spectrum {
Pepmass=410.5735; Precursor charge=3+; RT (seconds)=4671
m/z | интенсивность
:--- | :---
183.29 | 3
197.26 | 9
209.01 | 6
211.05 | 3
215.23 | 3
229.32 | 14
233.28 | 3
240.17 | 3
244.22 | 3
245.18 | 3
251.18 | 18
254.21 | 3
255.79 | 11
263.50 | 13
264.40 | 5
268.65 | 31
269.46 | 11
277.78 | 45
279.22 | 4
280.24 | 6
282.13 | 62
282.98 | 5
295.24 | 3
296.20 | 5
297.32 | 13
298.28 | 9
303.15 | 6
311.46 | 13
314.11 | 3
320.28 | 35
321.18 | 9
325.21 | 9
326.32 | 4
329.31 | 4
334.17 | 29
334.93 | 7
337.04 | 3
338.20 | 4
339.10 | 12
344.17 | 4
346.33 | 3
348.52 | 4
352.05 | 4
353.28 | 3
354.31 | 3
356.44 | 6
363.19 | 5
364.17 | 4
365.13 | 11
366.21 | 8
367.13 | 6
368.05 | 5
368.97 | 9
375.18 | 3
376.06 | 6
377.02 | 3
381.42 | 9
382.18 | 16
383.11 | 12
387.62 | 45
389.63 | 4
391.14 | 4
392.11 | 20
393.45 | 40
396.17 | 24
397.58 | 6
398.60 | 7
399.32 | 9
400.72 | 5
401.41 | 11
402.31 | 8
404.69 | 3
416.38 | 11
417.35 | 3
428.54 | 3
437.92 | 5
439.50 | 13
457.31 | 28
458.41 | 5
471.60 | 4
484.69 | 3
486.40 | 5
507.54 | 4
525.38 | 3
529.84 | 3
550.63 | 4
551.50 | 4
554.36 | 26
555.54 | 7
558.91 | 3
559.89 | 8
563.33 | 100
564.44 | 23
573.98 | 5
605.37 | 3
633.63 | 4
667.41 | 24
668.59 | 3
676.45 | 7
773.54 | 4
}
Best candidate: KQVTPLFIHF
Posterior probability: 99%
Also possible: none
Modified residues: none
Elemental formula: C61H92N14O13
Intensity explained: 46%
Bond coverage: 5 of 9
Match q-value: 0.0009
Observed mass: 1228.699 Da
Stretches of unproven order: K1-T4, H9-F10
Fragment ions:
- b4++ or a2, 229.32
- b5-H2O++, 268.65
- b5++, 277.78
- y4++, 282.13
- y2, 303.15
- b6++, 334.17
- y5++ or b3-NH3, 339.10
- y6++, 387.62
- y3, 416.38
- y3 isotope, 417.35
- b4, 457.31
- b4 isotope, 458.41
- b5, 554.36
- b5 isotope, 555.54
- y4, 563.33
- y4 isotope, 564.44
- b6, 667.41
- b6 isotope, 668.59
- y5, 676.45
- y6, 773.54

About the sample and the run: Sample from Homo sapiens. Sample details: strain: HUVEC; material: cells. Cleavage enzyme: trypsin. For these measurements the instrument was LTQ Orbitrap Elite and fragmentation was done by CID. Expect fragment mass errors of up to 0.5 m/z.